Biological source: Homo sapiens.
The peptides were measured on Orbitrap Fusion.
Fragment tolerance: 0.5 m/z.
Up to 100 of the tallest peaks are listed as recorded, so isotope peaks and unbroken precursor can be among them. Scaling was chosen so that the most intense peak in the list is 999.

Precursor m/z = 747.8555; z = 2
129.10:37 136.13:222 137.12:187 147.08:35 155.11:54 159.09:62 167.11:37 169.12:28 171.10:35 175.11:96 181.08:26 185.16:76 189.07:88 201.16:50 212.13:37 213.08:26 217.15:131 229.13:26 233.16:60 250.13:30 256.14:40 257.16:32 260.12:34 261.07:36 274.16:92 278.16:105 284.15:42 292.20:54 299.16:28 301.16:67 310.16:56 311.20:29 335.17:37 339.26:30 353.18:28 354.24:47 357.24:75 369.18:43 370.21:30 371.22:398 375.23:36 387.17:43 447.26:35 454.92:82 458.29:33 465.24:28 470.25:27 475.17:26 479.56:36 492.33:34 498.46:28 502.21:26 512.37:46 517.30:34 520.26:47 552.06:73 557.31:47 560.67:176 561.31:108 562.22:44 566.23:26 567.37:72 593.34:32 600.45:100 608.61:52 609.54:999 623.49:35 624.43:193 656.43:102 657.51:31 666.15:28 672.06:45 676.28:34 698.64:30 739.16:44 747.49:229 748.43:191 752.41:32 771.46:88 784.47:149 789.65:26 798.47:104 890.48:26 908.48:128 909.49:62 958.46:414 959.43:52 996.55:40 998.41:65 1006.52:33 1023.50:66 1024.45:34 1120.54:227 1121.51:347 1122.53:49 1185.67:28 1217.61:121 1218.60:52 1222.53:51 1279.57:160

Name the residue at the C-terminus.
It is arginine (R).

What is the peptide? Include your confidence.
YNPPDHDVVAMAR(+10)
Confidence: 99%

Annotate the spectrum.
y1-H2O = 167.11 | y1 = 185.16 | a2 = 250.13 | y2 = 256.14 | b2-H2O = 260.12 | b2-NH3 = 261.07 | b2 = 278.16 | b3-H2O = 357.24 | y3-H2O = 369.18 | b3 = 375.23 | y3 = 387.17 | y8²⁺ = 454.92 | y4 = 458.29 | y5 = 557.31 | y10²⁺ = 560.67 | y11-H2O²⁺ = 600.45 | y11²⁺ = 609.54 | y6 = 656.43 | y6 13C = 657.51 | y7 = 771.46 | y8-H2O = 890.48 | y8 = 908.48 | y8 13C = 909.49 | y9-NH3 = 1006.52 | y9 = 1023.50 | y9 13C = 1024.45 | y10 = 1120.54 | y11 = 1217.61 | y11 13C = 1218.60 | b11-NH3 = 1222.53

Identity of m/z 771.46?
m/z 771.46 is due to y7, that is, the last 7 residues (DVVAMAR), charge 1+.

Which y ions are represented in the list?
y1, y2, y3, y4, y5, y6, y7, y8, y9, y10 and y11.

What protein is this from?
Bromodomain-containing protein 2 (BRD2, P25440), residues 428 to 440.

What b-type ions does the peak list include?
b2 and b3.